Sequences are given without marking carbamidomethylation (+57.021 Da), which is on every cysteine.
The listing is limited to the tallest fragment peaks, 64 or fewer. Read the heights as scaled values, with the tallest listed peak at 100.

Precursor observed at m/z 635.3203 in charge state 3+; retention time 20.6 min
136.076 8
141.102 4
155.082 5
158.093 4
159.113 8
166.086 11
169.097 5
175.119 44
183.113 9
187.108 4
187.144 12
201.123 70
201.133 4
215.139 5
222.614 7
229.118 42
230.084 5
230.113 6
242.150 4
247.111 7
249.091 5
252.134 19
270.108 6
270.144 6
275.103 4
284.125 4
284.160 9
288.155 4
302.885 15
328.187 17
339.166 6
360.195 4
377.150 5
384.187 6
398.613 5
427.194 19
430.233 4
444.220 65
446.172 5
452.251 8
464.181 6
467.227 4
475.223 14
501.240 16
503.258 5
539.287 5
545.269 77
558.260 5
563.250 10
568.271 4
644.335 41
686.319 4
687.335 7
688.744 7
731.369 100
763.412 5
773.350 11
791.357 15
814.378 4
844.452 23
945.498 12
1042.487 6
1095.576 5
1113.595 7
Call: DIVM(+15.99)TQSPATLSVTPGDR
Probability correct: 99%
Mods: oxidation on M4 | Error: +1.8 ppm | Cleavages seen: 11 of 17 | Precursor neutral mass: 1902.939 Da | Order not shown by the fragments: D1-I2, T5-S7, P8-A9, P15-D17
Matched peaks: 731.37 (y7), 545.27 (y5), 201.12 (a2), 444.22 (y4), 175.12 (y1), 229.12 (b2), 644.34 (y6), 844.45 (y8), 252.13 (int PAT-H2O), 427.19 (y4-NH3), 328.19 (b3), 791.36 (b7), 475.22 (b4), 187.14 (int TL-CO), 945.50 (y9), 773.35 (b7-H2O), 159.11 (int SV-CO), 247.11 (int VM(+15.99)), 222.61 (y4 2+), 1113.60 (y11), 464.18 (int M(+15.99)TQS), 270.14 (int PAT), 1042.49 (b10-H2O), 230.11 (int TQ), 384.19 (int QSPA), 270.11 (int PGD), 249.09 (int M(+15.99)T), 169.10 (int PA), 558.26 (b5-H2O), 215.14 (int TL), 377.15 (int M(+15.99)TQ), 1095.58 (y11-H2O), 155.08 (int PG), 288.16 (int SVT), 686.32 (b6-H2O), 158.09 (y1-NH3), 187.11 (int SV), 141.10 (int PA-CO), 360.20 (int IVM(+15.99))

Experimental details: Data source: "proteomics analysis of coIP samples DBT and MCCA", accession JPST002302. Origin (species): Mus musculus. Enzyme: trypsin. The measurements used Q Exactive as the mass spectrometer and HCD for fragmentation.